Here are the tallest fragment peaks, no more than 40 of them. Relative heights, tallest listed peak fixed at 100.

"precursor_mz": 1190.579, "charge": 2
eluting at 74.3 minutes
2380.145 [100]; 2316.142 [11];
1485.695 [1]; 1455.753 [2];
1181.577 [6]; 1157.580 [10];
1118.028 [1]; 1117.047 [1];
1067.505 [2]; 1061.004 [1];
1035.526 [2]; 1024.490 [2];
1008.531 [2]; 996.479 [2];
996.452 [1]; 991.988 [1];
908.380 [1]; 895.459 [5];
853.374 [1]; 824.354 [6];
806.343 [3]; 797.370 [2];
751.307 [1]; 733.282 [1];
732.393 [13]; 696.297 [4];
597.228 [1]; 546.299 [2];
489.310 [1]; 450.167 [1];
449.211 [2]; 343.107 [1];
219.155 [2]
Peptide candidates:
  FVSGSM(ox)AGATAQTFIYPM(ox)EVLK 0.90
PTMs: oxidation on M6 and oxidation on M18; Share of listed intensity explained: 76%; Order taken from the database: S3-A7, G8-A9, Q12-F14, P17-K22
Annotation:
2380.145 [100] parent+; 2316.142 [11] unassigned;
1485.695 [1] b15+; 1455.753 [2] y12+;
1181.577 [6] parent-H2O++; 1157.580 [10] unassigned;
1118.028 [1] unassigned; 1117.047 [1] y21++;
1067.505 [2] y20++; 1061.004 [1] unassigned;
1035.526 [2] unassigned; 1024.490 [2] unassigned;
1008.531 [2] y8+; 996.479 [2] unassigned;
996.452 [1] b11+; 991.988 [1] unassigned;
908.380 [1] unassigned; 895.459 [5] y7+;
853.374 [1] unassigned; 824.354 [6] b9+;
806.343 [3] b9-H2O+; 797.370 [2] unassigned;
751.307 [1] unassigned; 733.282 [1] unassigned;
732.393 [13] y6+; 696.297 [4] b7+;
597.228 [1] unassigned; 546.299 [2] unassigned;
489.310 [1] unassigned; 450.167 [1] unassigned;
449.211 [2] unassigned; 343.107 [1] unassigned;
219.155 [2] unassigned

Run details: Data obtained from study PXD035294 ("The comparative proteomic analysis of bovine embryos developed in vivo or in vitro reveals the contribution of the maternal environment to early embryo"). Organism of origin: Bos taurus. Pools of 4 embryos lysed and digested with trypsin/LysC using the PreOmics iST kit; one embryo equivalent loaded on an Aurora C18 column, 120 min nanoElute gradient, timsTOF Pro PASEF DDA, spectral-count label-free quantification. The sample: material: pool of 4 embryos; time: 8-12 cell stage. Enzymatic digestion was performed using trypsin. The instrument in this experiment was timsTOF.